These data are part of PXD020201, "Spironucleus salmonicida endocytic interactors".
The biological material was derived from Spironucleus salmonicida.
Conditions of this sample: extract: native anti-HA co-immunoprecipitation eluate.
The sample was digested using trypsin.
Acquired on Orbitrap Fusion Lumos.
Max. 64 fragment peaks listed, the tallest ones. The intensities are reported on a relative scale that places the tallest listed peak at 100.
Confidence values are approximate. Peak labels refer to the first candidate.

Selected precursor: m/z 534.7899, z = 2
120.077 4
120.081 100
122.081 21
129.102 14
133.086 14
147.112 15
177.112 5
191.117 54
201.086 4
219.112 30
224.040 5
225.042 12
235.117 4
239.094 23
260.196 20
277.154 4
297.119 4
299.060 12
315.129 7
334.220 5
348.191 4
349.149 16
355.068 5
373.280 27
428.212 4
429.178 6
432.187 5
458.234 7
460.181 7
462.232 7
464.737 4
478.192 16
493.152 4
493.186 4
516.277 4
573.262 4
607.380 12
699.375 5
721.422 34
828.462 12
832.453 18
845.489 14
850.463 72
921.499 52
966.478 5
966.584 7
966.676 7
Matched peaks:
y1 +K: 147.112
y2 +I: 260.196
y3 +L: 373.280
y5 +AY: 607.380
y6 +N: 721.422
y7 +E: 850.463
y8 +A: 921.499
b2 +FA: 219.112
y1-H2O: 129.102
y7-H2O: 832.453
a2: 191.117
int(AE): 201.086
int(YL): 277.154
int(AEN-H2O): 297.119
int(AEN): 315.129
int(AYL): 348.191
int(NAY): 349.149
int(NAYL): 462.232
int(ENAY): 478.192
imm. F: 120.081
Call: FAENAYLIK
Conf.: secure, 99%
Molecular formula: C51H77N11O14
Share of listed intensity explained: 71%
Bonds covered: 7 of 8
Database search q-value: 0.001
Source protein: Tryptophanase (SS50377_10178, V6LYW6)
Location: 321-329
Taxon: Spironucleus salmonicida